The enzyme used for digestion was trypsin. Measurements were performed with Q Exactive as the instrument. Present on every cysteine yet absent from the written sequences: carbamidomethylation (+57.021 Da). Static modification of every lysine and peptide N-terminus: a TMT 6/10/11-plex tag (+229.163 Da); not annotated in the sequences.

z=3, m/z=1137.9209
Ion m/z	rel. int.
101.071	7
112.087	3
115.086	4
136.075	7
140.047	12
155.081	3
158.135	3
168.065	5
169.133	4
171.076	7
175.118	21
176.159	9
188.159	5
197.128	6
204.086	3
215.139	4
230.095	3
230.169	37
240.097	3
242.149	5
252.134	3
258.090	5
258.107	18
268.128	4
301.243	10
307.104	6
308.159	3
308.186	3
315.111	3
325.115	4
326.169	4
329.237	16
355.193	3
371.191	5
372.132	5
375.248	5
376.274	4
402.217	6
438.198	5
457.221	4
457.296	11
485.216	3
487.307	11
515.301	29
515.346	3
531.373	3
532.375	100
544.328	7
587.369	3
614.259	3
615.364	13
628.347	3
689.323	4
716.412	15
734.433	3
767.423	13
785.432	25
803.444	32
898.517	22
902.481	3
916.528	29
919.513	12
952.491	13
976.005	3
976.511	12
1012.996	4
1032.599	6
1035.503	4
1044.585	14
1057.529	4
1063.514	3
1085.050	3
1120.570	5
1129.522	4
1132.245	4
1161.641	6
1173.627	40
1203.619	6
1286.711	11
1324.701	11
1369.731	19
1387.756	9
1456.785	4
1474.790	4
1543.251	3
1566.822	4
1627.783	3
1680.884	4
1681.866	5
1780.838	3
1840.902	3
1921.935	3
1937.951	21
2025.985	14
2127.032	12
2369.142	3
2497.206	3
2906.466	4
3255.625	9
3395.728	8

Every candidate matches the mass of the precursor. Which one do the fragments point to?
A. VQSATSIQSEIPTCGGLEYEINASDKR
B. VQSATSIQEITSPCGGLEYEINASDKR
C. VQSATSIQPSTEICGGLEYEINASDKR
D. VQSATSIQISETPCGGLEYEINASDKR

B. Matching b and y ions: 18 for A, 25 for B, 18 for C and 20 for D.

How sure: confident
Peak annotations:
532.375 → y2
1173.627 → b9
230.169 → whole tag
803.444 → b6
916.528 → b7
785.432 → b6-H2O
898.517 → b7-H2O
1937.951 → y15
175.118 → y1
258.107 → internal-QE
329.237 → b1
716.412 → b5
1044.585 → b8
615.364 → b4
919.513 → y6
1324.701 → y9
457.296 → b2
1286.711 → b10
301.243 → a1
1387.756 → b11
544.328 → b3
136.075 → imm(Y)
101.071 → imm(Q)
1032.599 → y7
197.128 → internal-IT-H2O
1161.641 → y8
258.090 → internal-PC
372.132 → internal-PCGG
371.191 → internal-IQE
242.149 → internal-IQ
1012.996 → y16 2+
1474.790 → b12
1566.822 → y11
1680.884 → y13
1132.245 → p-NH3 3+
215.139 → internal-IT
1456.785 → b12-H2O
112.087 → imm(R-NH3)
734.433 → y4
902.481 → y6-NH3
587.369 → a4
315.111 → internal-PCG
1063.514 → y17 2+
230.095 → internal-PC-CO
240.097 → internal-QE-H2O
515.346 → y2-NH3
614.259 → internal-PCGGLE
1840.902 → y14
485.216 → internal-PCGGL